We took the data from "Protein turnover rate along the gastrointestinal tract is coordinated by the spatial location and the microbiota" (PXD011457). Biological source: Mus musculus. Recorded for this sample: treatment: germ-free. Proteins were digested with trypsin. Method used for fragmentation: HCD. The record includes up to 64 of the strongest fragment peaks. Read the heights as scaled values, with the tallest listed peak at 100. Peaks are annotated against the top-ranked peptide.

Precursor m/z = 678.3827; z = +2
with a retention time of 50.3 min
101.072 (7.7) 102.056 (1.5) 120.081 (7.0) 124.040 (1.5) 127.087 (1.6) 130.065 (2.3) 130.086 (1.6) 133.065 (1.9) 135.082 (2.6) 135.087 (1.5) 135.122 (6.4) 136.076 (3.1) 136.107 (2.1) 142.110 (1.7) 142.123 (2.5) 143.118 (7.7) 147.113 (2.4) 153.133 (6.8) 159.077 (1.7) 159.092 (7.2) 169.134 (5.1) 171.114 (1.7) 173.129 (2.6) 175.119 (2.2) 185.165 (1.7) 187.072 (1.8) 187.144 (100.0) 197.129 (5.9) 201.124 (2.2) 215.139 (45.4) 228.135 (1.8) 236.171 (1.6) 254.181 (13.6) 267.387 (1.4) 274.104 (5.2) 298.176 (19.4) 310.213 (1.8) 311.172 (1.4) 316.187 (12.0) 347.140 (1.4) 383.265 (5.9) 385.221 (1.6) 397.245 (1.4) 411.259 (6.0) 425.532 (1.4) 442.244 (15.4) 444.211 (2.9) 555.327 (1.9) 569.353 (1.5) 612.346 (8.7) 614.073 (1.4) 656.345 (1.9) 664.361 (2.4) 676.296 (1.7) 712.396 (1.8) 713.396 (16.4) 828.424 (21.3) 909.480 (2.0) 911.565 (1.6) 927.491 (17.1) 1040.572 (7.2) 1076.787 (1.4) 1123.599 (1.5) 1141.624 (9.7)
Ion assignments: 153.133 [y1], 254.181 [y2], 385.221 [y3], 442.244 [y4], 555.327 [y5], 612.346 [y6], 713.396 [y7], 828.424 [y8], 927.491 [y9], 1040.572 [y10], 1141.624 [y11], 215.139 [b2], 316.187 [b3], 135.122 [y1-H2O], 136.107 [y1-NH3], 236.171 [y2-H2O], 909.480 [y9-H2O], 197.129 [b2-H2O], 298.176 [b3-H2O], 411.259 [b4-H2O], 187.144 [a2], 143.118 [int GI-CO], 159.077 [int TG], 171.114 [int GI], 228.135 [int GIG], 274.104 [int DTG]
Assignment: TLTIVDTGIGMTK(+6.02) - 0.50; TLTLVDTGIGMTK(+6.02) - 0.50
These differ only by I and L, which have the same mass.
Observed mass: 1354.751 Da